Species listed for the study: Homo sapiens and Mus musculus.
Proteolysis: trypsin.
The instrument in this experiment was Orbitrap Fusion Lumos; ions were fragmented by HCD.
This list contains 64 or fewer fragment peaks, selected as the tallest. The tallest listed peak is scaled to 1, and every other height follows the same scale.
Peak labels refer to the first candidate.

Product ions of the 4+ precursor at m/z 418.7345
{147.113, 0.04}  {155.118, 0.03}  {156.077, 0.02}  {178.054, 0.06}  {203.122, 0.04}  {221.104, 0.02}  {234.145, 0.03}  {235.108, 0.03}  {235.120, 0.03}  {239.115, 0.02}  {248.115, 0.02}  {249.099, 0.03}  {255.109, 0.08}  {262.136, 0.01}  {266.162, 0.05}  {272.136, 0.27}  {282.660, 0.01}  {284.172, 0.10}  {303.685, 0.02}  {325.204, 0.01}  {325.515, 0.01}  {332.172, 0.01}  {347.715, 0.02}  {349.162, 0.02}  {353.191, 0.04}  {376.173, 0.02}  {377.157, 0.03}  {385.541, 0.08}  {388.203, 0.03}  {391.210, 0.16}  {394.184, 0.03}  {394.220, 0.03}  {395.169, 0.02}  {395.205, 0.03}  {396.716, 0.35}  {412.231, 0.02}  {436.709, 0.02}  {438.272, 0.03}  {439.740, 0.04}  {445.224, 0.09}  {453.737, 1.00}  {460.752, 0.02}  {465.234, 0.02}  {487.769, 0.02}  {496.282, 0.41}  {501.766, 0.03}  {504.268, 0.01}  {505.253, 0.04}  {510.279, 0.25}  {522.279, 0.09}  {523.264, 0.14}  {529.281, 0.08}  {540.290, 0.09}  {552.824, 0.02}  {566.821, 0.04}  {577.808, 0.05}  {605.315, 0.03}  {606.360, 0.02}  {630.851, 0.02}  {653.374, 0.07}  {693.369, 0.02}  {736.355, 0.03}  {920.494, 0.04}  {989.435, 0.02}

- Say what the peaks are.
  147.113 -> y1 +K; 284.172 -> y2 +H; 412.231 -> y3 +Q; 540.290 -> y4 +Q; 653.374 -> y5 +L; 282.660 -> b4 2+; 396.716 -> b6 2+ +LD; 453.737 -> b7 2+ +N; 510.279 -> b8 2+ +L; 566.821 -> b9 2+ +L; 630.851 -> b10 2+ +Q; 266.162 -> y2-H2O; 394.220 -> y3-H2O; 395.205 -> y3-NH3; 522.279 -> y4-H2O; 523.264 -> y4-NH3; 262.136 -> y4-NH3 2+; 388.203 -> b6-NH3 2+; 445.224 -> b7-NH3 2+; 501.766 -> b8-NH3 2+; 394.184 -> int(QQH)

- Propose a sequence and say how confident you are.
  RRHNLDNLLQQHK (confident, 99%)

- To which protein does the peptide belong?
  Nuclear receptor corepressor 1 (NCOR1, O75376, Homo sapiens), residues 671 to 683; the same sequence is also encoded elsewhere (other genes: 1).

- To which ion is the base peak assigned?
  Assignment for m/z 453.737: b7 2+, i.e. the first 7 residues (RRHNLDN), charge 2+.

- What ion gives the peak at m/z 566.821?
  It is b9 2+ at m/z 566.821: the first 9 residues (RRHNLDNLL), charge 2+.

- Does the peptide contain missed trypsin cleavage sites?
  n = 2; after R1 and R2.